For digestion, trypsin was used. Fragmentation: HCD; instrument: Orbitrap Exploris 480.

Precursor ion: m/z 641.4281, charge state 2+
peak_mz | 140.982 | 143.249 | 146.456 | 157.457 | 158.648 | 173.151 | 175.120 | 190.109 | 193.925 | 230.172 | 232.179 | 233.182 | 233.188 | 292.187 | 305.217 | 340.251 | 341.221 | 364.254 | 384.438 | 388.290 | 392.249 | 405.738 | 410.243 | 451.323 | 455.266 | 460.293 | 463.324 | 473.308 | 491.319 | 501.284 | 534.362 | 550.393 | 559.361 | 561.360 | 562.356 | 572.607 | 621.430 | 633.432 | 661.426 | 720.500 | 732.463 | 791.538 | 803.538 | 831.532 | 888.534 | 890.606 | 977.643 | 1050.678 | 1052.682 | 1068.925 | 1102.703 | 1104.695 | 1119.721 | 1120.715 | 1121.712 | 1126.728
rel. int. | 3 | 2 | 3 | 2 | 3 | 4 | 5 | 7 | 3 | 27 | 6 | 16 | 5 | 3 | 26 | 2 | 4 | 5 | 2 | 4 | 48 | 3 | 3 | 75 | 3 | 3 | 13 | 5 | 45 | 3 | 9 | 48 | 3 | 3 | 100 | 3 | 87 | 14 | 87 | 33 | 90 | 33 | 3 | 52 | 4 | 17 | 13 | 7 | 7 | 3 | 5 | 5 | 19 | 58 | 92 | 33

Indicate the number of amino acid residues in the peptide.
Residues: 7.

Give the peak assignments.
y1 at 451.323, y2 at 550.393, y3 at 621.430, y4 at 720.500, y5 at 791.538, y6 at 890.606, b1 at 392.249, b2 at 491.319, b3 at 562.356, b4 at 661.426, b5 at 732.463, b6 at 831.532, b2-H2O at 473.308, a1 at 364.254, a2 at 463.324, a3 at 534.362, a4 at 633.432, a6 at 803.538, internal-VAVA at 341.221, tag ion at 305.217

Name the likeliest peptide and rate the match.
(+304.21)-SVAVAVK(+304.21) (prob. 99%)

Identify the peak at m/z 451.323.
At m/z 451.323 the ion is y1, which denotes the last residue (K), charge 1+.

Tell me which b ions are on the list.
b1, b2, b3, b4, b5 and b6.

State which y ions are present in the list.
y1, y2, y3, y4, y5 and y6.